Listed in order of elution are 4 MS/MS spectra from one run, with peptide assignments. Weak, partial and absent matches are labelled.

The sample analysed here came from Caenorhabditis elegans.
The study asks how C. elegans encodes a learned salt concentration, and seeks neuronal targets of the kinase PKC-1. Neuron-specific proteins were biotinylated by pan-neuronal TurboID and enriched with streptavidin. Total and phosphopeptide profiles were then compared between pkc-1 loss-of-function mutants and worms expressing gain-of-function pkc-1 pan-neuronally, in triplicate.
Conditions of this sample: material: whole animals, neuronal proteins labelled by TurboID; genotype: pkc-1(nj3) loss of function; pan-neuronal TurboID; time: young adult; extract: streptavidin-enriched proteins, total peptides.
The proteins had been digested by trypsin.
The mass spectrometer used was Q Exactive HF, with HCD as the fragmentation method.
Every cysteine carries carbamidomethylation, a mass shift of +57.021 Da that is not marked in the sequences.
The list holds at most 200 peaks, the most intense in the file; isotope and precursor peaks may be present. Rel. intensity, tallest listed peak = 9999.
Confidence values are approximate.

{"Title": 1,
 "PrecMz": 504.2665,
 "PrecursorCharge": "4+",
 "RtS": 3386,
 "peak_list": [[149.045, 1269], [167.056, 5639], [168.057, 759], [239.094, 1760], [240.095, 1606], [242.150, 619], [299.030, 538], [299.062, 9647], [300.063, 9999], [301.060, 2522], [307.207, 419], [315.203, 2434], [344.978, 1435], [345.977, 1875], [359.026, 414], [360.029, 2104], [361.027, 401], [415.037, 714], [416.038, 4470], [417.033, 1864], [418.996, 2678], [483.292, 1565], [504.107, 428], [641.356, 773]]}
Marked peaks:
m/z 315.203: y3
m/z 483.292: y5
m/z 242.150: y5++
m/z 641.356: y7
Best hit: SKKTETAAPETTQSAPAPAK
P(correct): 0.60
Other candidates: nothing close

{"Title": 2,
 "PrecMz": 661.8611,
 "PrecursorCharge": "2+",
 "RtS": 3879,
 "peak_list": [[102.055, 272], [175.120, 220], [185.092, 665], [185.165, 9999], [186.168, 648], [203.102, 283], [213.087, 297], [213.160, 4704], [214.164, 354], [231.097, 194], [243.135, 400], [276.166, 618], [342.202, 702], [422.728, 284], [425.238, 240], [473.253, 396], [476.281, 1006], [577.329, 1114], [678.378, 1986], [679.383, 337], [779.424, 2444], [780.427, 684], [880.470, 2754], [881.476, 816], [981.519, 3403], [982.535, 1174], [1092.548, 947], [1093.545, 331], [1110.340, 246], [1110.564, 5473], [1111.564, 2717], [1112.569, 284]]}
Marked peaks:
m/z 175.120: y1
m/z 276.166: y2
m/z 476.281: y4
m/z 577.329: y5
m/z 678.378: y6
m/z 779.424: y7
m/z 880.470: y8
m/z 981.519: y9
m/z 1110.564: y10
m/z 213.160: b2
m/z 342.202: b3
m/z 1092.548: y10-H2O
m/z 425.238: b4-H2O
m/z 185.165: a2
m/z 185.092: internal TT-H2O
m/z 203.102: internal TT
m/z 213.087: internal ET-H2O
m/z 231.097: internal ET
m/z 243.135: internal IE
m/z 102.055: imm. E
m/z 186.168: a2 isotope
m/z 214.164: b2 isotope
m/z 679.383: y6 isotope
m/z 780.427: y7 isotope
m/z 881.476: y8 isotope
m/z 1093.545: y10-H2O isotope
m/z 1111.564: y10 isotope
m/z 1112.569: y10 2nd isotope
Best hit: VIETTTTTTVTR
P(correct): 0.99
Other candidates: nothing close
Molecular formula: C55H99N15O22 | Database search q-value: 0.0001

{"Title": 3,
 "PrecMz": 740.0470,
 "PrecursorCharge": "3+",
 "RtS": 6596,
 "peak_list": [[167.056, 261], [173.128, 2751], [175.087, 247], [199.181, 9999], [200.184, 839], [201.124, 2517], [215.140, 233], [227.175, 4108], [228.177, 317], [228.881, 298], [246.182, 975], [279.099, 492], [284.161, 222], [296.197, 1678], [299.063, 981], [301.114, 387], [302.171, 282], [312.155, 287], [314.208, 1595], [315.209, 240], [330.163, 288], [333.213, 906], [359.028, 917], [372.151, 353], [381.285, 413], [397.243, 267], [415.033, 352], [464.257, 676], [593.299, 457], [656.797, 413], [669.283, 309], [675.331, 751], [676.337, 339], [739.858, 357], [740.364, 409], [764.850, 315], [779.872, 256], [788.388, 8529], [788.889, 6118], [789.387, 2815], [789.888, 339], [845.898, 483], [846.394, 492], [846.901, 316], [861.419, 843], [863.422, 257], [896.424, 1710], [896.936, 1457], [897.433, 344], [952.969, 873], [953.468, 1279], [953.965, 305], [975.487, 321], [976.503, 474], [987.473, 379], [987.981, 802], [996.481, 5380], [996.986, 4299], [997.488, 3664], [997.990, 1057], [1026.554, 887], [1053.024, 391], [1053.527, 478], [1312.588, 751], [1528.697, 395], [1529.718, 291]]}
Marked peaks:
m/z 246.182: y2
m/z 333.213: y3
m/z 464.257: y4
m/z 593.299: y5
m/z 675.331: y11++
m/z 788.388: y13++
m/z 845.898: y14++
m/z 896.424: y15++
m/z 952.969: y16++
m/z 996.481: y17++
m/z 1053.024: y18++
m/z 227.175: b2
m/z 314.208: b3
m/z 779.872: y13-NH3++
m/z 987.473: y17-H2O++
m/z 987.981: y17-NH3++
m/z 296.197: b3-H2O
m/z 199.181: a2
m/z 173.128: internal LS-CO
m/z 201.124: internal LS
m/z 215.140: internal LT
m/z 284.161: internal SLT-H2O
m/z 302.171: internal SLT
m/z 200.184: a2 isotope
m/z 228.177: b2 isotope
m/z 315.209: b3 isotope
m/z 788.889: y13++ isotope
m/z 789.387: y13++ 2nd isotope
m/z 789.888: y13++ 3rd isotope
m/z 846.394: y14++ isotope
m/z 846.901: y14++ 2nd isotope
m/z 953.468: y16++ isotope
m/z 953.965: y16++ 2nd isotope
m/z 996.986: y17++ isotope
m/z 997.488: y17++ 2nd isotope
m/z 997.990: y17++ 3rd isotope
m/z 1053.527: y18++ isotope
Best hit: LLSLTDPEQLRETEEMSVK
P(correct): 0.99
Other candidates: nothing close
Molecular formula: C94H160N24O35S | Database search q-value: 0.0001

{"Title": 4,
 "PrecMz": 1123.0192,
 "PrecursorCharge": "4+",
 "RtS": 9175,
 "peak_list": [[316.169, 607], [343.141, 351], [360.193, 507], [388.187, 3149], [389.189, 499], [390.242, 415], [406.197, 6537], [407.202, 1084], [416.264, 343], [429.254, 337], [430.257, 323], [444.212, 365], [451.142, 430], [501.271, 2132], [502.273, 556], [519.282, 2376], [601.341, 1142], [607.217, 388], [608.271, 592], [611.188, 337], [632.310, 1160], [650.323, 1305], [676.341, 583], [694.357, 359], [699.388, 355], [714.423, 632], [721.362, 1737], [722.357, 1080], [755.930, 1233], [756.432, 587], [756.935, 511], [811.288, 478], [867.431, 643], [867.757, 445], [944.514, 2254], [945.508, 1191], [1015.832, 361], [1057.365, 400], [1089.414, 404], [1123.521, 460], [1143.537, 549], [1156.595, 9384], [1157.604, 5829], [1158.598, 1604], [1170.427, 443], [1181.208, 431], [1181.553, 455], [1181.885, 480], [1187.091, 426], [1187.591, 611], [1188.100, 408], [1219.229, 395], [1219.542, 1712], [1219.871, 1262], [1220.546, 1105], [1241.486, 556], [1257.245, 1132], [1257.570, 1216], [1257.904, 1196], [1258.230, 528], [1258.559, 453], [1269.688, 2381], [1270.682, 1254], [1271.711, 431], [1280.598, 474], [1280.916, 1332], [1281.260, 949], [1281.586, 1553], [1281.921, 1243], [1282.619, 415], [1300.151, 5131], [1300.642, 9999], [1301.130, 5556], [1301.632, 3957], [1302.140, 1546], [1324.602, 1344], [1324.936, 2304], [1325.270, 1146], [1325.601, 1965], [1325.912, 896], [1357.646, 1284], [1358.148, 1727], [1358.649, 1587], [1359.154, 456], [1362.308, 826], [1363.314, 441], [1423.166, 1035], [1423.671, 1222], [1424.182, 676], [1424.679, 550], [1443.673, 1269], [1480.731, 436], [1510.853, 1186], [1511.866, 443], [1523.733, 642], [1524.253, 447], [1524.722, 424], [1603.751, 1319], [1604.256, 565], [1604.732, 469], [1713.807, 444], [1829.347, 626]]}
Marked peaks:
m/z 416.264: y3
m/z 601.341: y5
m/z 714.423: y6
m/z 944.514: y8
m/z 1156.595: y10
m/z 1269.688: y11
m/z 699.388: y12++
m/z 1510.853: y13
m/z 755.930: y13++
m/z 1187.091: y20++
m/z 1300.151: y22++
m/z 1357.646: y23++
m/z 1423.166: y24++
m/z 1015.832: y26+++
m/z 1219.229: y31+++
m/z 1280.598: y33+++
m/z 406.197: b3
m/z 519.282: b4
m/z 650.323: b5
m/z 721.362: b6
m/z 388.187: b3-H2O
m/z 501.271: b4-H2O
m/z 632.310: b5-H2O
m/z 316.169: internal LMA
m/z 429.254: internal LLMA
m/z 389.189: b3-H2O isotope
m/z 407.202: b3 isotope
m/z 502.273: b4-H2O isotope
m/z 756.432: y13++ isotope
m/z 756.935: y13++ 2nd isotope
m/z 1157.604: y10 isotope
m/z 1158.598: y10 2nd isotope
m/z 1187.591: y20++ isotope
m/z 1188.100: y20++ 2nd isotope
m/z 1270.682: y11 isotope
m/z 1300.642: y22++ isotope
m/z 1358.148: y23++ isotope
m/z 1358.649: y23++ 2nd isotope
m/z 1359.154: y23++ 3rd isotope
m/z 1423.671: y24++ isotope
m/z 1424.182: y24++ 2nd isotope
m/z 1424.679: y24++ 3rd isotope
m/z 1511.866: y13 isotope
Best hit: EYLLMAIDDGYCSLMDPESCEQKDDLKLPDTELGQQIR
P(correct): 0.90
Other candidates: nothing close
Molecular formula: C190H302N48O69S4 | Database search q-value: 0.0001